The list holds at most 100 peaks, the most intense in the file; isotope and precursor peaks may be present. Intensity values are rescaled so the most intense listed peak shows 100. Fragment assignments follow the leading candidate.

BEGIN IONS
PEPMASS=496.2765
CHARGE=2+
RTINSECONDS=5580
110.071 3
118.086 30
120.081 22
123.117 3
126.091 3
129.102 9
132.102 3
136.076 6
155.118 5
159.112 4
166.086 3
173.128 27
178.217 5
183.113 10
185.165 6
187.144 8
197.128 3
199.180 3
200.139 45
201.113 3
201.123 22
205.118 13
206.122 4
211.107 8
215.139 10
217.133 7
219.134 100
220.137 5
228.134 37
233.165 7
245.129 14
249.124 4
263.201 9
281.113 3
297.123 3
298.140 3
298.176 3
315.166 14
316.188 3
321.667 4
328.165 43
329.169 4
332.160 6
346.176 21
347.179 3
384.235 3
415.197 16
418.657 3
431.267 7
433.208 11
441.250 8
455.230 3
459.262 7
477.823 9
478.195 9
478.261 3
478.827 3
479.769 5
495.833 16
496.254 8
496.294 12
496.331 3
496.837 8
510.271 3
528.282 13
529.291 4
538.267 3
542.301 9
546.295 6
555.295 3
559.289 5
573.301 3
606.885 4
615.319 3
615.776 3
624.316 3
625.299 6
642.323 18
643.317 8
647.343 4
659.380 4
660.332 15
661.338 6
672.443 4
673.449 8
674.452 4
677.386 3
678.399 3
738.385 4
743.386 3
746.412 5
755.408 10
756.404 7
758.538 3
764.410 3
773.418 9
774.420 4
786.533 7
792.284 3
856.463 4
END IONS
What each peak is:
118.09 → y1
120.08 → immonium F
187.14 → TI-CO internal
197.13 → TI-H2O internal
200.14 → a2
201.12 → y2-H2O
211.11 → b2-NH3
215.14 → TI internal
217.13 → PF-CO internal
219.13 → y2
220.14 → y2 isotope
228.13 → b2
245.13 → PF internal
249.12 → FT internal
298.14 → b3-NH3
298.18 → LSP internal
315.17 → b3
316.19 → TIT internal
328.17 → PFT-H2O internal
329.17 → PFT-H2O internal isotope
332.16 → SPF internal
346.18 → PFT internal
347.18 → PFT internal isotope
433.21 → SPFT internal
459.26 → PFTI internal
559.29 → b5
642.32 → b6-H2O
659.38 → y6-H2O
660.33 → b6
661.34 → b6 isotope
677.39 → y6
746.41 → y7-H2O
755.41 → b7-H2O
773.42 → b7
774.42 → b7 isotope
856.46 → b8-H2O
Potential peptides:
  NLSPFTITV - 99%
Calculated mass: 990.5386 Da; Mass error: -0.2 ppm; Matched intensity: 58%; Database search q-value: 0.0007; Taxon: Homo sapiens; Neutral mass: 990.538 Da; Order not shown by the fragments: N1-L2, P4-F5

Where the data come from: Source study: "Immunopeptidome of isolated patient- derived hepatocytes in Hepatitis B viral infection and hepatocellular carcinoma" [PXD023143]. Sample from Homo sapiens. Sample conditions: extract: HLA-I bound peptides (immunoprecipitation). Protease digestion: not performed. MS instrument: Orbitrap Fusion Lumos | fragmentation: HCD.